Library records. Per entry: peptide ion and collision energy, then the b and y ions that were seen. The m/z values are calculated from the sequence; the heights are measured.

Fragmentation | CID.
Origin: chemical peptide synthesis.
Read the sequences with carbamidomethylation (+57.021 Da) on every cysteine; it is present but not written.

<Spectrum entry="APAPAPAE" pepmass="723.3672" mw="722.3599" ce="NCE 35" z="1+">
<mz_array>219.098 240.134 316.150 337.187 387.187 408.224 484.240 505.277 555.277 576.314 652.330</mz_array>
<intensity_array>2 6 57 11 4 40 100 2 19 18 5</intensity_array>
<annotation>"y2" "b3" "y3" "b4" "y4" "b5" "y5" "b6" "y6" "b7" "y7"</annotation>
</Spectrum>

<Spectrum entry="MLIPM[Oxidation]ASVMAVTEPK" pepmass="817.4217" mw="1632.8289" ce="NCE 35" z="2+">
<mz_array>245.132 358.216 638.817 775.402 874.470 961.502 1032.539 1276.628 1390.678</mz_array>
<intensity_array>2 3 100 2 1 1 2 18 1</intensity_array>
<annotation>"b2" "b3" "y12 2+" "y7" "y8" "y9" "y10" "y12" "b13"</annotation>
</Spectrum>

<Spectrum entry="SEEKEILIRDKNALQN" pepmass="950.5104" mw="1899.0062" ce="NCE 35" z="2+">
<mz_array>346.124 474.219 559.283 603.262 649.383 671.372 687.378 713.904 716.346 728.394 763.912 777.952 802.405 820.454 829.430 842.473 884.484 906.994 942.514 958.506</mz_array>
<intensity_array>1 2 2 8 1 3 11 3 11 5 7 14 6 34 13 16 100 4 66 6</intensity_array>
<annotation>"b3" "b4" "y5" "b5" "y11 2+" "b11 2+" "y6" "y12 2+" "b6" "b12 2+" "b13 2+" "y13 2+" "y7" "b14 2+" "b7" "y14 2+" "b15 2+" "y15 2+" "b8" "y8"</annotation>
</Spectrum>

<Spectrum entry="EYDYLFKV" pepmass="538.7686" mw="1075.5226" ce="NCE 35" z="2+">
<mz_array>246.181 293.113 392.716 393.250 408.140 480.229 506.334 571.203 669.397 684.288 784.424 831.356 959.451</mz_array>
<intensity_array>60 2 2 100 2 14 89 1 14 4 16 12 8</intensity_array>
<annotation>"y2" "b2" "y6 2+" "y3" "b3" "b7 2+" "y4" "b4" "y5" "b5" "y6" "b6" "b7"</annotation>
</Spectrum>